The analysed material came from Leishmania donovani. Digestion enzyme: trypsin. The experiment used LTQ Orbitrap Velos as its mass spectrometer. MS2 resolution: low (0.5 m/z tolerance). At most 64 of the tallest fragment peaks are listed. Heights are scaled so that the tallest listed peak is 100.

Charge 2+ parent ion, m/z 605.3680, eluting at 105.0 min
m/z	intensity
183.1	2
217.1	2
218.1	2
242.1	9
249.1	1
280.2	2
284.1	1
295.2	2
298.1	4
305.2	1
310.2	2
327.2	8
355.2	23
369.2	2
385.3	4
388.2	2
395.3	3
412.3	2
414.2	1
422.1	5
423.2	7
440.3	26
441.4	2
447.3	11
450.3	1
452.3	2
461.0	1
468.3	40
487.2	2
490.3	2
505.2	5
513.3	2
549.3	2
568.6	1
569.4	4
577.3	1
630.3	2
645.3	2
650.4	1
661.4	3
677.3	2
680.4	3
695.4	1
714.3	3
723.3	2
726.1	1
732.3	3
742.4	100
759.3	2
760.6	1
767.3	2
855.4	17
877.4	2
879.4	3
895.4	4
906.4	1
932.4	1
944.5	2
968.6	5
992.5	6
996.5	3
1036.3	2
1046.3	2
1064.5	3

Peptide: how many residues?
It has 12 residues.

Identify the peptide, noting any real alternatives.
AGILIPEQVAAK
Est. probability: 99%
Lower-ranked matches: none found

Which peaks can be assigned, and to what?
742.4 = y7+; 468.3 = b5+; 440.3 = a5+; 355.2 = b4+; 855.4 = y8+; 242.1 = b3+; 327.2 = a4+; 992.5 = b10+; 968.6 = y9+